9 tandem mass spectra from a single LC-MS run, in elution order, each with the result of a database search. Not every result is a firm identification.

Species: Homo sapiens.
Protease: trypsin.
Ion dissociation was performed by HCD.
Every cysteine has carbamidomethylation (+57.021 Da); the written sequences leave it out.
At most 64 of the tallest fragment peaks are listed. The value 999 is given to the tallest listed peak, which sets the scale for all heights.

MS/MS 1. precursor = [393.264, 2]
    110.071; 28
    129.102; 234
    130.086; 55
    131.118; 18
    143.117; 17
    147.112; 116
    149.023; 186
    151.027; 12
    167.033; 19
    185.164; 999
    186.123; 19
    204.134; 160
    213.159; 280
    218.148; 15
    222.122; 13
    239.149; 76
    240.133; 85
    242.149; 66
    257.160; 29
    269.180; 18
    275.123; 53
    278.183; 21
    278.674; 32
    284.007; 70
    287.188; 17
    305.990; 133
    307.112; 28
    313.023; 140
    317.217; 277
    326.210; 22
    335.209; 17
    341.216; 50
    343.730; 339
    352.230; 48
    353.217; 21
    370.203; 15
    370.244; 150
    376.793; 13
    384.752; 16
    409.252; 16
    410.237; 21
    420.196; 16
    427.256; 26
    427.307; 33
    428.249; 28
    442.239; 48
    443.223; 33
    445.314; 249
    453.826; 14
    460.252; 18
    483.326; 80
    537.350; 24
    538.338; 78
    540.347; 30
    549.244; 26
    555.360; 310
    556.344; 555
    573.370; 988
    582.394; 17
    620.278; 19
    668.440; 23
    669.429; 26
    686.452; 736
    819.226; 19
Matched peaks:
147.112  y1 +K
204.134  y2 +G
317.217  y3 +L
445.314  y4 +K
573.370  y5 +Q
287.188  y5++
686.452  y6 +L
343.730  y6++
213.159  b2 +VL
341.216  b3 +Q
582.394  b5 +KL
129.102  y1-H2O
130.086  y1-NH3
186.123  y2-H2O
556.344  y5-NH3
278.674  y5-NH3++
669.429  y6-NH3
185.164  a2
384.752  precursor-NH3++
242.149  int. LQ
257.160  int. QK
370.244  int. LQK
483.326  int. LQKL
Best match: VLQKLGK 0.70 / VLQKIGK 0.30
Mass alone cannot separate the I and L versions.
Neutral mass: 784.513 Da

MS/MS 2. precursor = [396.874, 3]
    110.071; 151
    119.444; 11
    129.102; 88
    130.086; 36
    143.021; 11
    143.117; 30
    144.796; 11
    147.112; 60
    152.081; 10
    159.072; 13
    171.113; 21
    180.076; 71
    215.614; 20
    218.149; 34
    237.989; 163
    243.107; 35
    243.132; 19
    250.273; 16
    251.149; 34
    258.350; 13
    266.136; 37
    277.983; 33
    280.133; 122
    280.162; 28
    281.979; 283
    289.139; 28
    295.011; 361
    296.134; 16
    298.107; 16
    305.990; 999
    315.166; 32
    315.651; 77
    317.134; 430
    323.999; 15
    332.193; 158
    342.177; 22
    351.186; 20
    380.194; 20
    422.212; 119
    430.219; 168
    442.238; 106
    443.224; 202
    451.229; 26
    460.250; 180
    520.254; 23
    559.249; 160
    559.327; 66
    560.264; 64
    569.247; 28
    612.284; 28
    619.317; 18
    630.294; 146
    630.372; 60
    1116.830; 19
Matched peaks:
147.112  y1 +K
218.149  y2 +A
332.193  y3 +N
460.250  y4 +Q
280.162  y5++ +V
180.076  b1 +(+42.01)-H
317.134  b2 +H
159.072  b2++
430.219  b3 +L
215.614  b3++
280.133  b4++ +E
630.294  b5 +A
315.651  b5++
129.102  y1-H2O
130.086  y1-NH3
315.166  y3-NH3
442.238  y4-H2O
443.224  y4-NH3
612.284  b5-H2O
152.081  a1
289.139  a2
143.117  int. AV-CO
171.113  int. AV
243.107  int. QN
243.132  int. LE
251.149  int. HL
342.177  int. VQN
380.194  int. HLE
451.229  int. HLEA
110.071  imm. H
Best match: (+42.01)-HHLEAVQNAK 0.99
Theoretical neutral mass: 1187.6047 Da
Share of listed intensity explained: 48%
Neutral mass: 1187.600 Da

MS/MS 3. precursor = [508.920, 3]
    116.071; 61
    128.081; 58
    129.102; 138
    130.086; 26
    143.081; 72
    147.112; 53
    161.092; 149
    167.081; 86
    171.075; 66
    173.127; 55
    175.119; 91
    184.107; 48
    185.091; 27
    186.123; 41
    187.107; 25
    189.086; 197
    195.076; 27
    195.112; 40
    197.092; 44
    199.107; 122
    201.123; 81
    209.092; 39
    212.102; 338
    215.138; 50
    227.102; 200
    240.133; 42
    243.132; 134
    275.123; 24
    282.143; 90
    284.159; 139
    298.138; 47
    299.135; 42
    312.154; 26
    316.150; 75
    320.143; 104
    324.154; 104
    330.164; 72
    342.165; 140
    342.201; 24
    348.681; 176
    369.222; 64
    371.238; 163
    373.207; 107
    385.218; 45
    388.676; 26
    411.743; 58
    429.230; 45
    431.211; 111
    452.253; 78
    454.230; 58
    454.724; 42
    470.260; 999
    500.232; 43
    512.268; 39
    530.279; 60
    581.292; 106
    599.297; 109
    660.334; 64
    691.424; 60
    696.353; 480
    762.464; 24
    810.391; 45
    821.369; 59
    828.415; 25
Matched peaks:
147.112  y1 +K
373.207  y3 +PE
187.107  y3++
470.260  y4 +P
599.297  y5 +E
696.353  y6 +P
348.681  y6++
810.391  y7 +N
454.230  y8++ +P
189.086  b2 +TS
431.211  b4 +LE
530.279  b5 +V
828.415  b8 +SPN
129.102  y1-H2O
130.086  y1-NH3
452.253  y4-H2O
581.292  y5-H2O
171.075  b2-H2O
284.159  b3-H2O
512.268  b5-H2O
161.092  a2
167.081  int. SP-H2O
173.127  int. SL-CO
184.107  int. PN-CO
185.091  int. SP
195.112  int. PP
199.107  int. PE-CO
201.123  int. SL
209.092  int. PE-H2O
212.102  int. PN
215.138  int. LE-CO
227.102  int. PE
243.132  int. LE
298.138  int. EVS-H2O
299.135  int. SPN
312.154  int. SLE-H2O
316.150  int. EVS
324.154  int. PEP
330.164  int. SLE
342.201  int. LEV
429.230  int. SLEV
Best match: TSLEVSPNPEPPEK at M+1 0.70 / TSLEVSPN(+0.98)PEPPEK 0.20
A deamidated peptide is hard to tell from a heavier isotope of the unmodified one.
Neutral mass: 1523.738 Da (M+1 peak)

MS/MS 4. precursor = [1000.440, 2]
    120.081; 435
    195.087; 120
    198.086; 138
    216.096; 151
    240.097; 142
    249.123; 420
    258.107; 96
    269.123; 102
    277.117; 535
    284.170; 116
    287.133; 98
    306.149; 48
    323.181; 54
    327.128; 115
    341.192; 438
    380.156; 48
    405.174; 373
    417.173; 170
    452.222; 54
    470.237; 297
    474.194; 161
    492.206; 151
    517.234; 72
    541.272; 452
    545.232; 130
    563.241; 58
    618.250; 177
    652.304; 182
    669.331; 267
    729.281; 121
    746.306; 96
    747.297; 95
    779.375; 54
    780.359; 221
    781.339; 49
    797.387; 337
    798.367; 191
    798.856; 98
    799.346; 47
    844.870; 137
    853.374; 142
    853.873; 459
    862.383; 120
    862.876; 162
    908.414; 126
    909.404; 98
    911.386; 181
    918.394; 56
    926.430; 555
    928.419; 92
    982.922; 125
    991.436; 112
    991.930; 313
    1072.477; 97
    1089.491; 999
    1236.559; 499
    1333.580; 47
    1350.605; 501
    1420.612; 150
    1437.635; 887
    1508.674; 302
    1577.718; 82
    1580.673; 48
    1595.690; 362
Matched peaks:
284.170  y2 +HK
341.192  y3 +G
470.237  y4 +E
541.272  y5 +A
669.331  y6 +Q
797.387  y7 +Q
926.430  y8 +Q(+0.98)
1089.491  y9 +Y
1236.559  y10 +F
1350.605  y11 +N
1437.635  y12 +S
1508.674  y13 +A
1595.690  y14 +S
862.383  y15++ +Q
277.117  b2 +FE
405.174  b3 +Q
492.206  b4 +S
563.241  b5 +A
911.386  b8 +SNF
323.181  y3-H2O
452.222  y4-H2O
652.304  y6-NH3
779.375  y7-H2O
780.359  y7-NH3
908.414  y8-H2O
909.404  y8-NH3
1072.477  y9-NH3
1333.580  y11-NH3
1420.612  y12-NH3
853.374  y15-H2O++
853.873  y15-NH3++
474.194  b4-H2O
545.232  b5-H2O
746.306  b7-H2O
747.297  b7-NH3
249.123  a2
991.436  precursor-H2O++
991.930  precursor-NH3++
195.087  int. GH
198.086  int. QS-H2O
216.096  int. QS
240.097  int. EQ-H2O
258.107  int. EQ
269.123  int. QSA-H2O
287.133  int. QSA
120.081  imm. F
Best match: FEQSASNFYQ(+0.98)QQAEGHK 0.90 / FEQSASNFYQQ(+0.98)QAEGHK 0.05
The fragments leave the site open.
Theoretical neutral mass: 1998.8708 Da
Share of listed intensity explained: 86%
Neutral mass: 1998.865 Da

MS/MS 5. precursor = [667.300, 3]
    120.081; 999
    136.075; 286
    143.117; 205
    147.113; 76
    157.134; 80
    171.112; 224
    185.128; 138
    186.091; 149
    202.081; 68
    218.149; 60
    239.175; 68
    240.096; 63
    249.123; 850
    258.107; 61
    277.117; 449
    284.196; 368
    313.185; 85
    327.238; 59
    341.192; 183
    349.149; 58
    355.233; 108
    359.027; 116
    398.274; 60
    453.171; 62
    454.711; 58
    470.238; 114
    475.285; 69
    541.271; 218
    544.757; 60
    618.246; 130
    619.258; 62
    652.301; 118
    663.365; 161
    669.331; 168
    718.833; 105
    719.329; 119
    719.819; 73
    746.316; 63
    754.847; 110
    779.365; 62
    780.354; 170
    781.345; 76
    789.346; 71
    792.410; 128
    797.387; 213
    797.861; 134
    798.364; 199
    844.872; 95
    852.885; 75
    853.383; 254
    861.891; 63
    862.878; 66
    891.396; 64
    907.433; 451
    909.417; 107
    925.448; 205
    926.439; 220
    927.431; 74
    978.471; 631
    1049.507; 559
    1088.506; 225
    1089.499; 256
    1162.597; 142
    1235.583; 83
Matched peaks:
147.113  y1 +K
341.192  y3 +GH
470.238  y4 +E
541.271  y5 +A
669.331  y6 +Q
797.387  y7 +Q
925.448  y8 +Q
1088.506  y9 +Y
544.757  y9++
1235.583  y10 +F
718.833  y12++ +SN
797.861  y14++ +SA
861.891  y15++ +Q
277.117  b2 +FE
652.301  y6-NH3
780.354  y7-NH3
907.433  y8-H2O
454.711  y8-NH3++
789.346  y14-NH3++
852.885  y15-H2O++
853.383  y15-NH3++
746.316  b7-H2O
249.123  a2
202.081  int. SN
240.096  int. EQ-H2O
258.107  int. EQ
349.149  int. SNF
120.081  imm. F
136.075  imm. Y
719.329  y12++ 13C
798.364  y14++ 13C
Best match: FEQSASNFYQQQAEGHK at M+1 0.90
Theoretical neutral mass: 1997.8868 Da
Share of listed intensity explained: 56%
Neutral mass: 1998.878 Da (M+1 peak)

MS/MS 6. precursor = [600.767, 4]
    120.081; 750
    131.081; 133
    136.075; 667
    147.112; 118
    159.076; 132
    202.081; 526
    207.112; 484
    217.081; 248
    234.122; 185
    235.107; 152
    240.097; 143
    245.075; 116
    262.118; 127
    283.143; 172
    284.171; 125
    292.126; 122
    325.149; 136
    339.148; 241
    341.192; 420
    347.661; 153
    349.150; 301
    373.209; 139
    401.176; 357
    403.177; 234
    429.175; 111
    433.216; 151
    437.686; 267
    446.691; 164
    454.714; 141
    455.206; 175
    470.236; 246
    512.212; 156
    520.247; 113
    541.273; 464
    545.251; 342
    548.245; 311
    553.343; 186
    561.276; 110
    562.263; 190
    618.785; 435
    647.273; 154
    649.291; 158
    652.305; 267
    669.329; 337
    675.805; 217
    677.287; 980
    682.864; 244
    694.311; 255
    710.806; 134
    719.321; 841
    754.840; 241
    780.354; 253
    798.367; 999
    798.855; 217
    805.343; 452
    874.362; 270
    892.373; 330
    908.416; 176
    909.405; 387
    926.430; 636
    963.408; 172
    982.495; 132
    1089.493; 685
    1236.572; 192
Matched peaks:
147.112  y1 +K
284.171  y2 +H
341.192  y3 +G
470.236  y4 +E
541.273  y5 +A
669.329  y6 +Q
798.367  y7 +Q(+0.98)
926.430  y8 +Q
1089.493  y9 +Y
545.251  y9++
1236.572  y10 +F
618.785  y10++
675.805  y11++ +N
719.321  y12++ +S
754.840  y13++ +A
245.075  b2 +DE
401.176  b3 +R
548.245  b4 +F
677.287  b5 +E
339.148  b5++
805.343  b6 +Q
403.177  b6++
892.373  b7 +S
446.691  b7++
963.408  b8 +A
652.305  y6-NH3
780.354  y7-H2O
908.416  y8-H2O
909.405  y8-NH3
454.714  y8-H2O++
455.206  y8-NH3++
710.806  y12-NH3++
874.362  b7-H2O
437.686  b7-H2O++
647.273  b11-H2O++
217.081  a2
520.247  a4
649.291  a5
131.081  int. SA-CO
159.076  int. SA
202.081  int. SN
234.122  int. NF-CO
262.118  int. NF
292.126  int. YQ
349.150  int. SNF
433.216  int. ERF
512.212  int. SNFY
561.276  int. RFEQ
562.263  int. ERFE
120.081  imm. F
136.075  imm. Y
Best match: DERFEQSASNFYQQ(+0.98)QAEGHK 0.80 / DERFEQSASNFYQ(+0.98)QQAEGHK 0.20
The fragments leave the site open.
Neutral mass: 2399.039 Da

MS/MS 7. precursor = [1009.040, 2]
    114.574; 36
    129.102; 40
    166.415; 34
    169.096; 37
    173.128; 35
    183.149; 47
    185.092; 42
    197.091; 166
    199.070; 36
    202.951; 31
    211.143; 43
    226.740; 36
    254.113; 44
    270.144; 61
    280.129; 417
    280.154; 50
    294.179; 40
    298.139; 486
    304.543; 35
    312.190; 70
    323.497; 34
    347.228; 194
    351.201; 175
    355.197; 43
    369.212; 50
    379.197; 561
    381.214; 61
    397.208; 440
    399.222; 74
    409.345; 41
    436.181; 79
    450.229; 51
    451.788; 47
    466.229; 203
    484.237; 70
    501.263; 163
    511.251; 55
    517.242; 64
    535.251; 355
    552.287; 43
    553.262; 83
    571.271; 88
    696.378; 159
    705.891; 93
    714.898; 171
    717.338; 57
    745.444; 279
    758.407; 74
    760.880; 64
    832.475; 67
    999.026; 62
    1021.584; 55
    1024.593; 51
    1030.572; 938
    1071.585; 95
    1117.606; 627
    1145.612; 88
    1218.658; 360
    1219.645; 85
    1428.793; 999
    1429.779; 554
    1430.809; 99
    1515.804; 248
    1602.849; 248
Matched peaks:
347.228  y3 +SLK
745.444  y7
832.475  y8 +S
1030.572  y10 +PT
1117.606  y11 +S
1218.658  y12 +T
1428.793  y14 +PL
714.898  y14++
1515.804  y15 +S
758.407  y15++
1602.849  y16 +S
129.102  y1-H2O
705.891  y14-H2O++
197.091  b2-H2O
298.139  b3-H2O
397.208  b4-H2O
484.237  b5-H2O
571.271  b6-H2O
183.149  int. PL-CO
185.092  int. SP
211.143  int. PL
294.179  int. PLT-H2O
312.190  int. PLT
399.222  int. SPLT
Best match: (+42.01)-TATVSSPLTSPTSPSTLSLK 0.90
Theoretical neutral mass: 2016.0627 Da
Share of listed intensity explained: 58%
Neutral mass: 2016.065 Da

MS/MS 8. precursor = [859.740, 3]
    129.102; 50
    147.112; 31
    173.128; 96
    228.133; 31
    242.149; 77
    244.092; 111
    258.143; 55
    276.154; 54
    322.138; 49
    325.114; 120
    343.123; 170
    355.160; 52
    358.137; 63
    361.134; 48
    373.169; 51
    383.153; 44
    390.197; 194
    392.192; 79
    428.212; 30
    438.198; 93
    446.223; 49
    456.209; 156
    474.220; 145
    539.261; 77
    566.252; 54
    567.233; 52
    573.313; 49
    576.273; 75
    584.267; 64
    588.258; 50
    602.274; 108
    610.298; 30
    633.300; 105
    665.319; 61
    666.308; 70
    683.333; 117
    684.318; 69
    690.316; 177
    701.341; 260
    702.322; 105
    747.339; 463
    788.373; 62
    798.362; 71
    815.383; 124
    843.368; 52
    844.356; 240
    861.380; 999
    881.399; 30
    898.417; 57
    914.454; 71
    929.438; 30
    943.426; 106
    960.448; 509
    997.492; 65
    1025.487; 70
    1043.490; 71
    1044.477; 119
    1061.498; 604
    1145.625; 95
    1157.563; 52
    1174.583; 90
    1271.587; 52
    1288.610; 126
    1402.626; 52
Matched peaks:
147.112  y1 +K
276.154  y2 +E
390.197  y3 +N
576.273  y4 +W
633.300  y5 +G
690.316  y6 +G
747.339  y7 +G
861.380  y8 +N
960.448  y9 +V
1061.498  y10 +T
1174.583  y11 +L
1288.610  y12 +N
361.134  b4
474.220  b5 +L
602.274  b6 +Q
701.341  b7 +V
788.373  b8 +S
129.102  y1-H2O
258.143  y2-H2O
373.169  y3-NH3
843.368  y8-H2O
844.356  y8-NH3
943.426  y9-NH3
1043.490  y10-H2O
1044.477  y10-NH3
1157.563  y11-NH3
343.123  b4-H2O
456.209  b5-H2O
584.267  b6-H2O
683.333  b7-H2O
684.318  b7-NH3
446.223  a5
228.133  int. QV
242.149  int. LQ
244.092  int. EN
Best match: GDSTLQVSSGLN(+0.98)ENLTVNGGGWNEK 0.60 / GDSTLQVSSGLNENLTVNGGGWNEK at M+1 0.30 / GDSTLQVSSGLNEN(+0.98)LTVNGGGWNEK 0.10
Neutral mass: 2576.198 Da

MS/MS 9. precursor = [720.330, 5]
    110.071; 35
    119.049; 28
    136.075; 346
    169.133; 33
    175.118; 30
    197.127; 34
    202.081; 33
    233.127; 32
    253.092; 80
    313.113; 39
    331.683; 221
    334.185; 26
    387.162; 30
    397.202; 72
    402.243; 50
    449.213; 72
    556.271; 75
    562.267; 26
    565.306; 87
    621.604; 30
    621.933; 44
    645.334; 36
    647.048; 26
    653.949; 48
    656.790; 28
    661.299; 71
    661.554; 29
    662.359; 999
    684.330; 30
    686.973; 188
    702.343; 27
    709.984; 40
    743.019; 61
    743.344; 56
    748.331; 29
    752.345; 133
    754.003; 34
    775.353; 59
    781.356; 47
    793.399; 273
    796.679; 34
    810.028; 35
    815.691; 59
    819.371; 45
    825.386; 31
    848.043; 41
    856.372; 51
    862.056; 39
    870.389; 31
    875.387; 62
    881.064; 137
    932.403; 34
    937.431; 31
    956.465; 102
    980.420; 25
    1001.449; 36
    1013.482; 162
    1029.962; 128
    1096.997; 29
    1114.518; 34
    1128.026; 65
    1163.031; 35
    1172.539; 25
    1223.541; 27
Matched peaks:
175.118  y1 +R
402.243  y3 +LN
565.306  y4 +Y
662.359  y5 +P
331.683  y5++
793.399  y6 +M
397.202  y6++
956.465  y7 +Y
1013.482  y8 +G
197.127  b2 +VP
334.185  b3 +H
449.213  b4 +D
645.334  b6 +PV
1001.449  b17++
1029.962  b18++ +G
686.973  b18+++
1128.026  b20++ +PV
752.345  b20+++
781.356  b21+++ +S
169.133  a2
253.092  int. HD
387.162  int. RDD
110.071  imm. H
136.075  imm. Y
Best match: VPHDPVALEEHFRDDDEGPVSN(+0.98)QGYMPYLNR 0.50 / VPHDPVALEEHFRDDDEGPVSNQ(+0.98)GYMPYLNR 0.40 / VPHDPVALEEHFRDDDEGPVSNQGYMPYLNR at M+1 0.05
Neutral mass: 3596.614 Da